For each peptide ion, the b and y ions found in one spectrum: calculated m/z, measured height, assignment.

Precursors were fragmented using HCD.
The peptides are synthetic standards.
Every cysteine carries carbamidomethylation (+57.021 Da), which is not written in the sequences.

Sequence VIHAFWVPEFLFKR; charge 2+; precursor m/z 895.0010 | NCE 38
mz 175.119 intens 38 "y1"
mz 303.214 intens 6 "y2"
mz 350.219 intens 100 "b3"
mz 421.256 intens 36 "b4"
mz 450.282 intens 6 "y3"
mz 563.366 intens 4 "y4"
mz 568.324 intens 12 "b5"
mz 710.435 intens 33 "y5"
mz 754.404 intens 7 "b6"
mz 853.472 intens 6 "b7"
mz 936.530 intens 95 "y7"
mz 1035.599 intens 42 "y8"
mz 1221.678 intens 57 "y9"
mz 1368.746 intens 65 "y10"
mz 1439.783 intens 59 "y11"

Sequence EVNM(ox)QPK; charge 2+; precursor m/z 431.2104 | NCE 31
mz 147.113 intens 15 "y1"
mz 229.118 intens 7 "b2"
mz 244.166 intens 86 "y2"
mz 317.155 intens 14 "y5^2+"
mz 372.224 intens 12 "y3"
mz 519.260 intens 27 "y4"
mz 633.302 intens 100 "y5"
mz 732.371 intens 4 "y6"

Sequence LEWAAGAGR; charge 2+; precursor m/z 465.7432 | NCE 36
mz 175.119 intens 13 "y1"
mz 232.140 intens 5 "y2"
mz 243.134 intens 25 "b2"
mz 303.178 intens 4 "y3"
mz 360.199 intens 43 "y4"
mz 429.213 intens 5 "b3"
mz 431.236 intens 82 "y5"
mz 500.250 intens 3 "b4"
mz 502.273 intens 100 "y6"
mz 688.353 intens 93 "y7"
mz 817.395 intens 14 "y8"

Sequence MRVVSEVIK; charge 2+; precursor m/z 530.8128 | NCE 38
mz 147.113 intens 33 "y1"
mz 260.197 intens 12 "y2"
mz 288.149 intens 3 "b2"
mz 351.684 intens 2 "b6^2+"
mz 359.265 intens 2 "y3"
mz 387.217 intens 2 "b3"
mz 486.286 intens 4 "b4"
mz 573.318 intens 6 "b5"
mz 702.360 intens 100 "b6"
mz 801.429 intens 47 "b7"
mz 914.513 intens 7 "b8"

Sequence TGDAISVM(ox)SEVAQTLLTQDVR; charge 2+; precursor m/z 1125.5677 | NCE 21
mz 175.119 intens 32 "y1"
mz 274.187 intens 25 "y2"
mz 345.140 intens 23 "b4"
mz 389.214 intens 41 "y3"
mz 458.225 intens 42 "b5"
mz 517.273 intens 44 "y4"
mz 545.257 intens 11 "b6"
mz 618.321 intens 100 "y5"
mz 644.325 intens 18 "b7"
mz 731.405 intens 70 "y6"
mz 791.360 intens 17 "b8"
mz 844.489 intens 32 "y7"
mz 878.392 intens 7 "b9"
mz 896.959 intens 14 "y16^2+"
mz 945.536 intens 55 "y8"
mz 953.501 intens 18 "y17^2+"
mz 989.020 intens 5 "y18^2+"
mz 1007.435 intens 25 "b10"
mz 1073.595 intens 46 "y9"
mz 1106.503 intens 47 "b11"
mz 1144.632 intens 83 "y10"
mz 1177.541 intens 27 "b12"
mz 1243.700 intens 35 "y11"
mz 1305.599 intens 23 "b13"
mz 1372.743 intens 14 "y12"
mz 1406.647 intens 12 "b14"
mz 1459.775 intens 30 "y13"
mz 1519.731 intens 16 "b15"
mz 1606.811 intens 41 "y14"
mz 1632.815 intens 28 "b16"
mz 1705.879 intens 16 "y15"
mz 1733.863 intens 9 "b17"
mz 1792.911 intens 50 "y16"
mz 1976.948 intens 6 "b19"

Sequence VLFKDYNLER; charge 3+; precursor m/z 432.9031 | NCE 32
mz 175.119 intens 16 "y1"
mz 213.160 intens 8 "b2"
mz 304.162 intens 10 "y2"
mz 417.246 intens 13 "y3"
mz 469.241 intens 33 "y7^2+"
mz 531.289 intens 12 "y4"
mz 542.775 intens 20 "y8^2+"
mz 599.317 intens 5 "y9^2+"
mz 603.350 intens 1 "b5"
mz 694.352 intens 36 "y5"
mz 809.379 intens 100 "y6"
mz 937.474 intens 23 "y7"
mz 1084.542 intens 3 "y8"

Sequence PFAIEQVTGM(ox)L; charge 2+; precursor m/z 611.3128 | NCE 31
mz 132.102 intens 34 "y1"
mz 245.128 intens 46 "b2"
mz 279.137 intens 50 "y2"
mz 316.166 intens 100 "b3"
mz 336.159 intens 25 "y3"
mz 429.250 intens 32 "b4"
mz 437.206 intens 38 "y4"
mz 536.275 intens 11 "y5"
mz 558.292 intens 33 "b5"
mz 686.351 intens 91 "b6"
mz 785.419 intens 32 "b7"
mz 886.467 intens 10 "b8"
mz 943.488 intens 39 "b9"
mz 1090.524 intens 7 "b10"